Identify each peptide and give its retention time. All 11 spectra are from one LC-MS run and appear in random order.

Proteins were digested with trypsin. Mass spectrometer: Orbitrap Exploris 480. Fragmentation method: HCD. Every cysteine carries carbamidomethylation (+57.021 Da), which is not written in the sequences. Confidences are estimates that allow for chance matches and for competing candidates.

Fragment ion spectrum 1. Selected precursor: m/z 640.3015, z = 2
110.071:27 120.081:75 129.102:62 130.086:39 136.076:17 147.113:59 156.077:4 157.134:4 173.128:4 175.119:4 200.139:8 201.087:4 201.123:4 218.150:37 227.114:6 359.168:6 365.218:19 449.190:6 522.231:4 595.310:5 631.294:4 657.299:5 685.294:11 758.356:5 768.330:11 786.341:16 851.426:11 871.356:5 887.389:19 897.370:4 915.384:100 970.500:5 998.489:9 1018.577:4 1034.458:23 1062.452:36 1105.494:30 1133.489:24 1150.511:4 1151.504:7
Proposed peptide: SRDYYTEFAK
How sure: 99%
Labelled peaks: 915.384 = b7, 120.081 = Imm-F, 129.102 = y1-H2O, 147.113 = y1, 130.086 = y1-NH3, 218.150 = y2, 1062.452 = b8, 1105.494 = a9, 1133.489 = b9, 1034.458 = a8, 365.218 = y3, 887.389 = a7, 136.076 = Imm-Y, 786.341 = b6, 685.294 = b5, 768.330 = b6-H2O, 200.139 = y2-H2O, 449.190 = b7-H2O++, 227.114 = b2-NH3, 359.168 = b3, 595.310 = y5, 657.299 = a5, 522.231 = b4, 201.123 = y2-NH3, 897.370 = b7-H2O, 631.294 = precursor-H2O++
Retention time: 47.5 min

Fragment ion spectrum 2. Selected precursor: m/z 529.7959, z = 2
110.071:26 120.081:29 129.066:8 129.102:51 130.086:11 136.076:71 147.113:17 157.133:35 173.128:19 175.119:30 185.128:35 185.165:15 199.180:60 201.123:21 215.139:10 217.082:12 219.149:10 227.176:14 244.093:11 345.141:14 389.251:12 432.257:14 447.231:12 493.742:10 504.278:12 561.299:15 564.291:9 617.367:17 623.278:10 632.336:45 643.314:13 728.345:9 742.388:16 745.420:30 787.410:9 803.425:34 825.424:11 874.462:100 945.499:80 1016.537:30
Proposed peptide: LAEQSQIAAK
How sure: 99%
Labelled peaks: 874.462 = y8, 945.499 = y9, 129.102 = y1-H2O, 185.128 = b2, 157.133 = a2, 745.420 = y7, 201.123 = y2-NH3, 617.367 = y6, 147.113 = y1, 345.141 = internal EQS, 130.086 = y1-NH3
Further peaks fit a co-eluting peptide: LLTDQAAEIAEERK/3 at m/z 529.62, with 227.176 = b2, 432.257 = y3, 561.299 = y4, 632.336 = y5, 1016.537 = y9
Retention time: 52.3 min

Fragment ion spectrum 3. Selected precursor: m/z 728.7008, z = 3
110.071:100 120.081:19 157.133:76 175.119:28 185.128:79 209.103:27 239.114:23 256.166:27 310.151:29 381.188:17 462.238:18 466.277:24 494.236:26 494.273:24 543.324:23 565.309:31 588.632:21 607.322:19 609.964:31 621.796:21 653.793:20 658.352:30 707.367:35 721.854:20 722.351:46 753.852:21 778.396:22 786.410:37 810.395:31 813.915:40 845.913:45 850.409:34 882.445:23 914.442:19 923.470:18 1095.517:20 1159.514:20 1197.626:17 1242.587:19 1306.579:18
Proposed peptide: ALATHALSIFGDHQDVM(ox)SVR
How sure: 99%
Labelled peaks: 110.071 = Imm-H, 185.128 = b2, 157.133 = a2, 722.351 = y6, 845.913 = y15++, 813.915 = y15-CH4SO++, 786.410 = y7-CH4SO, 707.367 = precursor-CH4SO+++, 850.409 = y7, 810.395 = y14++, 565.309 = b6, 658.352 = y6-CH4SO, 310.151 = internal ATH, 175.119 = y1, 256.166 = b3, 209.103 = internal HA, 494.236 = y8++, 494.273 = b5, 466.277 = a5, 543.324 = y5-CH4SO, 239.114 = internal TH, 882.445 = y16-CH4SO++, 778.396 = y14-CH4SO++, 753.852 = y13++, 621.796 = y11-CH4SO++, 1159.514 = y10, 653.793 = y11++, 721.854 = y13-CH4SO++, 1095.517 = y10-CH4SO, 1242.587 = y11-CH4SO, 120.081 = Imm-F, 607.322 = y5, 914.442 = y16++, 1306.579 = y11, 923.470 = y8-CH4SO, 462.238 = y8-CH4SO++, 381.188 = internal ATHA, 1197.626 = b12
Retention time: 57.6 min

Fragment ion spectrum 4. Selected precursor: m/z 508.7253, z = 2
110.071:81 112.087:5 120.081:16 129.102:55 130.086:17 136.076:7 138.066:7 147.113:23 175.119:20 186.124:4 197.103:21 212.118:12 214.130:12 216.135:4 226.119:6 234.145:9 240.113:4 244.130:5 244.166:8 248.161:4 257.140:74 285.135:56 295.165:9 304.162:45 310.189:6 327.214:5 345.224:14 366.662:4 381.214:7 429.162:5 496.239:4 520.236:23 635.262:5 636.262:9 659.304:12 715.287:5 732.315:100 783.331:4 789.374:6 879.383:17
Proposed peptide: HFPDTDER
How sure: 99%
Labelled peaks: 732.315 = y6, 110.071 = Imm-H, 257.140 = a2, 285.135 = b2, 304.162 = y2, 520.236 = y4, 175.119 = y1, 879.383 = y7, 120.081 = Imm-F, 635.262 = y5, 715.287 = y6-NH3, 429.162 = internal PDTD, 112.087 = Imm-R-NH3, 366.662 = y6++
Retention time: 36.8 min

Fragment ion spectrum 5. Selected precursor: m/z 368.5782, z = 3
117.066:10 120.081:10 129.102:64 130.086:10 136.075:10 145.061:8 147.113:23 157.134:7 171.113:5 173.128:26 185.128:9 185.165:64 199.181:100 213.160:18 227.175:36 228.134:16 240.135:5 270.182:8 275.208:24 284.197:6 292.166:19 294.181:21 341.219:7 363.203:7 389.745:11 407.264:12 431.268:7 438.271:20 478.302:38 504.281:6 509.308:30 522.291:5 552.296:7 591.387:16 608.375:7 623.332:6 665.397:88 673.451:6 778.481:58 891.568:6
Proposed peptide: VLILGVAYKK
How sure: 99%
Labelled peaks: 199.181 = internal LI-CO, 665.397 = y6, 129.102 = y1-H2O, 185.165 = a2, 778.481 = y7, 227.175 = internal LI, 509.308 = y4, 275.208 = y2, 147.113 = y1, 438.271 = y3, 292.166 = internal YK, 213.160 = b2, 228.134 = internal GVA, 389.745 = y7++, 130.086 = y1-NH3, 136.075 = Imm-Y, 270.182 = internal LGV, 608.375 = y5, 363.203 = internal AYK, 341.219 = internal LGVA, 284.197 = internal ILG, 891.568 = y8, 171.113 = internal LG
Retention time: 55.5 min

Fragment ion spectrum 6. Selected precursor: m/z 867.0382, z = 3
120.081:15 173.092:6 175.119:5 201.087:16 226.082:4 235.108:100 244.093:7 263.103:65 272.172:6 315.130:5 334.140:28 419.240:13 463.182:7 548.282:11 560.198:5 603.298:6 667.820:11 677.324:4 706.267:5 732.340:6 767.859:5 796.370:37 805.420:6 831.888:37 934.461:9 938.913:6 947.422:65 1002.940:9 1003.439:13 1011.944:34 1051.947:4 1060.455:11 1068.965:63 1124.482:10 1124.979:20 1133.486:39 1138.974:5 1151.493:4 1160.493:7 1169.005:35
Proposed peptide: DFAENECAAGAEERDEKEEFPR
How sure: 99%
Labelled peaks: 235.108 = a2, 947.422 = y16++, 263.103 = b2, 1068.965 = y18++, 1133.486 = y19++, 796.370 = y13++, 831.888 = y14++, 1169.005 = y20++, 1011.944 = y17++, 334.140 = b3, 1124.979 = y19-NH3++, 201.087 = internal AE, 120.081 = Imm-F, 419.240 = y3, 1003.439 = y17-NH3++, 1060.455 = y18-NH3++, 548.282 = y4, 667.820 = y10++, 1124.482 = y19-H2O++, 1002.940 = y17-H2O++, 934.461 = y7, 244.093 = internal EN, 463.182 = b4, 1160.493 = y20-NH3++, 272.172 = y2, 805.420 = y6, 173.092 = internal AE-CO, 938.913 = y16-NH3++, 603.298 = y9++, 732.340 = y11++, 315.130 = internal AEN, 767.859 = y12++, 560.198 = b5-NH3, 706.267 = b6, 175.119 = y1, 677.324 = y5, 226.082 = internal EN-H2O
Retention time: 48.6 min

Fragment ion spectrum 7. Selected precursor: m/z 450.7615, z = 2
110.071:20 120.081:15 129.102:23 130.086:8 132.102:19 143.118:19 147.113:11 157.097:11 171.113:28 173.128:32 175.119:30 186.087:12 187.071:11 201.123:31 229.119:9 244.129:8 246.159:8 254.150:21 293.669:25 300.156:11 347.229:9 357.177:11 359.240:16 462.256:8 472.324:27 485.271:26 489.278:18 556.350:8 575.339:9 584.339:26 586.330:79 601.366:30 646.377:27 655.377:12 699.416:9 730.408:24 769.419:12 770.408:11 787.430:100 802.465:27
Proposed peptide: LGEELLAR
How sure: 99%
Labelled peaks: 787.430 = y7, 601.366 = y5, 175.119 = y1, 171.113 = b2, 472.324 = y4, 584.339 = y5-NH3, 730.408 = y6, 143.118 = a2, 359.240 = y3, 769.419 = y7-H2O, 770.408 = y7-NH3, 187.071 = internal GE, 300.156 = b3, 246.159 = y2
Retention time: 53.2 min

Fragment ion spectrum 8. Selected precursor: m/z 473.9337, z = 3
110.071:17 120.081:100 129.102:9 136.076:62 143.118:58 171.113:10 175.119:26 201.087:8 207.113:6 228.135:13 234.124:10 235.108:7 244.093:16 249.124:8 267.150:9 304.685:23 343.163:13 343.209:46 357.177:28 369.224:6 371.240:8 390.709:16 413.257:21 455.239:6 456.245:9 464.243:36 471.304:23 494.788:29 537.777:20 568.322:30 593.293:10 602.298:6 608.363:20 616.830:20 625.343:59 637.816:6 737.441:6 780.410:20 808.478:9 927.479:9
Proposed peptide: GLNFYANIRPVR
How sure: 99%
Labelled peaks: 120.081 = Imm-F, 136.076 = Imm-Y, 625.343 = y10++, 143.118 = a2, 568.322 = y9++, 494.788 = y8++, 175.119 = y1, 413.257 = y7++, 616.830 = y10-NH3++, 228.135 = internal LN, 171.113 = b2, 808.478 = y7-NH3, 371.240 = y3, 235.108 = internal YA, 369.224 = y6-NH3++, 207.113 = internal YA-CO, 737.441 = y6-NH3
Retention time: 57.8 min

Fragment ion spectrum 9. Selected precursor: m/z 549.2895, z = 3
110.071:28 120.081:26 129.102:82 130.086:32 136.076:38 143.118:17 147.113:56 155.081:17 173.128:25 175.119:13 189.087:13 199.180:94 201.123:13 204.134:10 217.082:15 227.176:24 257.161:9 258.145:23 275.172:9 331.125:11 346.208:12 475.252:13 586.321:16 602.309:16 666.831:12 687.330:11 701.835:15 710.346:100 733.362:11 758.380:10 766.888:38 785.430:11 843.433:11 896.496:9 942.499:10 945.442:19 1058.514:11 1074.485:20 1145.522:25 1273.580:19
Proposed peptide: ILSENFVRPDEAQK
How sure: 99%
Labelled peaks: 710.346 = y12++, 199.180 = a2, 129.102 = y1-H2O, 147.113 = y1, 766.888 = y13++, 130.086 = y1-NH3, 120.081 = Imm-F, 173.128 = internal LS-CO, 227.176 = b2, 258.145 = y2-NH3, 602.309 = y10++, 217.082 = internal SE, 701.835 = y12-NH3++, 189.087 = internal SE-CO, 475.252 = y4, 201.123 = internal LS, 666.831 = y11++, 346.208 = y3, 687.330 = y6, 843.433 = y7, 331.125 = internal SEN, 942.499 = y8, 758.380 = y13-NH3++, 257.161 = y2-H2O, 275.172 = y2
Retention time: 51.2 min

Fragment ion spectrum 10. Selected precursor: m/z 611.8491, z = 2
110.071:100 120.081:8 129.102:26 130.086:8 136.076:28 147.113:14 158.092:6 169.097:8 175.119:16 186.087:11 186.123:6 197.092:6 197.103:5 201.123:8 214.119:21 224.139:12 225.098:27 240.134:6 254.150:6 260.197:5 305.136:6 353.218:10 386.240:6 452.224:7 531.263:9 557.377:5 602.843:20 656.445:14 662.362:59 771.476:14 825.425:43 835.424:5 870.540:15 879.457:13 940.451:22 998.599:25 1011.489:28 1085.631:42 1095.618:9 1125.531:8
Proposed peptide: HSQVDVIIVGR
How sure: 99%
Labelled peaks: 110.071 = Imm-H, 1085.631 = y10, 225.098 = b2, 998.599 = y9, 602.843 = precursor-H2O++, 175.119 = y1, 870.540 = y8, 771.476 = y7, 656.445 = y6, 452.224 = b4, 158.092 = y1-NH3, 386.240 = y7++, 557.377 = y5, 197.103 = a2
Further peaks fit a co-eluting peptide: VNADYPLNYR/2 at m/z 612.80, with 214.119 = b2, 662.362 = y5, 825.425 = y6, 940.451 = y7, 1011.489 = y8, 1125.531 = y9
Retention time: 52.0 min

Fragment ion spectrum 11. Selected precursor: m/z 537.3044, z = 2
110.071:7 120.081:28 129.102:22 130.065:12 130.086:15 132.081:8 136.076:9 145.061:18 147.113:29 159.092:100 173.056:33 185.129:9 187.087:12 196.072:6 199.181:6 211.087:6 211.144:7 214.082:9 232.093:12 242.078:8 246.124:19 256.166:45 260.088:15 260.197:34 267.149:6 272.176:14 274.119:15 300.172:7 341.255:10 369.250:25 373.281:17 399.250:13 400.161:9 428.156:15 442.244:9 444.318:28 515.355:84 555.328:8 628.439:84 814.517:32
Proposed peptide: DGSWIAALLK
How sure: 99%
Labelled peaks: 159.092 = Imm-W, 515.355 = y5, 628.439 = y6, 256.166 = internal IAA, 260.197 = y2, 173.056 = b2, 814.517 = y7, 147.113 = y1, 444.318 = y4, 369.250 = internal IAAL, 129.102 = y1-H2O, 246.124 = internal SW-CO, 145.061 = a2, 373.281 = y3, 130.086 = y1-NH3, 428.156 = b4-H2O, 274.119 = internal SW, 260.088 = b3, 272.176 = internal WI-CO, 399.250 = y7-NH3++, 232.093 = a3, 185.129 = internal IA, 442.244 = internal WIAA, 242.078 = b3-H2O, 300.172 = internal WI
Retention time: 74.7 min